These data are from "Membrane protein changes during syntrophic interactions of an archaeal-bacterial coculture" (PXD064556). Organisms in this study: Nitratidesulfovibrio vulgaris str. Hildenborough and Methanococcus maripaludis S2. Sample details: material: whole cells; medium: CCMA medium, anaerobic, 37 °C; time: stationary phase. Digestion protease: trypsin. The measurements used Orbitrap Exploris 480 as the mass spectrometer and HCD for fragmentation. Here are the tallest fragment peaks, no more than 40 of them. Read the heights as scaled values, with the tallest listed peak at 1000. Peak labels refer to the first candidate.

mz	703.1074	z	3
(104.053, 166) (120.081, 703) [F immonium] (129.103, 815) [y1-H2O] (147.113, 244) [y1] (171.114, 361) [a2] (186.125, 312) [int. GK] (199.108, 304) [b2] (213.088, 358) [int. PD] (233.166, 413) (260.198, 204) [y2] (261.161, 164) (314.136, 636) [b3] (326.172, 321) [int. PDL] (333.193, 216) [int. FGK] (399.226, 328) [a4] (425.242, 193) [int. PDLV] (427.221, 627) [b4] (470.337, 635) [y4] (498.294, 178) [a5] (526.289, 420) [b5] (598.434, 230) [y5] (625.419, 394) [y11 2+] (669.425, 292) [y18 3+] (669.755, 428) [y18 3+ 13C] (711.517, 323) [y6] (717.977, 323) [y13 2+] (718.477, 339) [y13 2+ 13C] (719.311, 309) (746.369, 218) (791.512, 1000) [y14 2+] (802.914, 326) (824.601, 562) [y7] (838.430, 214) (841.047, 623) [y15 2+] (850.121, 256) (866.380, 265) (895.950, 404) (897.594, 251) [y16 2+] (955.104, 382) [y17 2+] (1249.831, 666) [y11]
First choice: TPDLVFGKPNTILLKPLLK
Match probability: 0.99
Other possibilities: n/a
Modifications: none | Intensity explained: 82% | Backbone bonds with an ion: 13 of 18 | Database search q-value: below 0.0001 | Source protein: HAD-superfamily hydrolase, subfamily IIA (DVU_1941, Q72AQ1) | Location: 179-197 | Species: Nitratidesulfovibrio vulgaris | Observed mass: 2106.300 Da | Stretches of unproven order: G7-K8, P9-I12, P16-L17